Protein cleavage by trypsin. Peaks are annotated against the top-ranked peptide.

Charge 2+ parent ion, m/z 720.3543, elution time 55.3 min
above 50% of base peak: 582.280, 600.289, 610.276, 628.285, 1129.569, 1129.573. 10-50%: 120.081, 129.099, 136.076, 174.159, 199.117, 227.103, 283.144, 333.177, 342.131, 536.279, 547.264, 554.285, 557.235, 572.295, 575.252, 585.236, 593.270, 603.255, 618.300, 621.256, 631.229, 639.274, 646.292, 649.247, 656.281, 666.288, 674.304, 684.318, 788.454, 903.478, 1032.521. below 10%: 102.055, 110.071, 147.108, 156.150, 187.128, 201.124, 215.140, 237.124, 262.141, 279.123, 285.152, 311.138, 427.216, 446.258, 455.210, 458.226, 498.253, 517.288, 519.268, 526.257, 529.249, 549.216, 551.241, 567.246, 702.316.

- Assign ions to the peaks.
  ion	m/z
y2	262.14
y3	333.18
y4	446.26
y5	517.29
y8	788.45
y9	903.48
y10	1032.52
y11	1129.57
b2	311.14
a2	283.14
int. PED	342.13
imm E	102.06
imm F	120.08
imm Y	136.08

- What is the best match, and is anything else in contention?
  YFPEDLASAIADK
ID confidence: 99%

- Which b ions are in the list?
  b2.

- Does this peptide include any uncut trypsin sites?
  Missed sites: 0.

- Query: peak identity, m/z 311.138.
  m/z 311.138 corresponds to b2, i.e. the first 2 residues (YF), charge 1+.

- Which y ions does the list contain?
  y2, y3, y4, y5, y8, y9, y10 and y11.